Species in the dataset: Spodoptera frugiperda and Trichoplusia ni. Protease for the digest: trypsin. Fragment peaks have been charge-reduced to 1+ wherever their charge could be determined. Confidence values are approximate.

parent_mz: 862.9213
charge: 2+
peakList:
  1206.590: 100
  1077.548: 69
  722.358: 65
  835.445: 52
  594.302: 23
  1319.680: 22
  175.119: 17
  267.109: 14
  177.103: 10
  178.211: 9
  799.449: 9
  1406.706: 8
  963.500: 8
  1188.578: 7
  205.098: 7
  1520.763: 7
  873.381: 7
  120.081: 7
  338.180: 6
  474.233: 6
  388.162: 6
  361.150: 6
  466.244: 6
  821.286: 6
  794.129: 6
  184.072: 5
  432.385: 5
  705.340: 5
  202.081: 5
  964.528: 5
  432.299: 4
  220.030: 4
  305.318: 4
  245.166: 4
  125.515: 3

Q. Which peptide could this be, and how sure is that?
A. GFNSLENQIQQQYR (99%)

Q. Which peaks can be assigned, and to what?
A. 175.119 (y1), 338.180 (y2), 466.244 (y3), 594.302 (y4), 722.358 (y5), 835.445 (y6), 963.500 (y7), 1077.548 (y8), 1206.590 (y9), 1319.680 (y10), 1406.706 (y11), 1520.763 (y12), 205.098 (b2), 705.340 (y5-17), 1188.578 (y9-18), 388.162 (b4-18), 873.381 (b8-17), 177.103 (a2), 184.072 (internal NS-18), 202.081 (internal NS), 120.081 (imm F)

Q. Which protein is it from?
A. Protein alan shepard (LOC113502773, A0A7E5WHR8, Trichoplusia ni), residues 21 to 34.

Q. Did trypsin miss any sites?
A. None.

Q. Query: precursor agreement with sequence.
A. Calculated m/z 862.9212 implies an error of +0.1 ppm.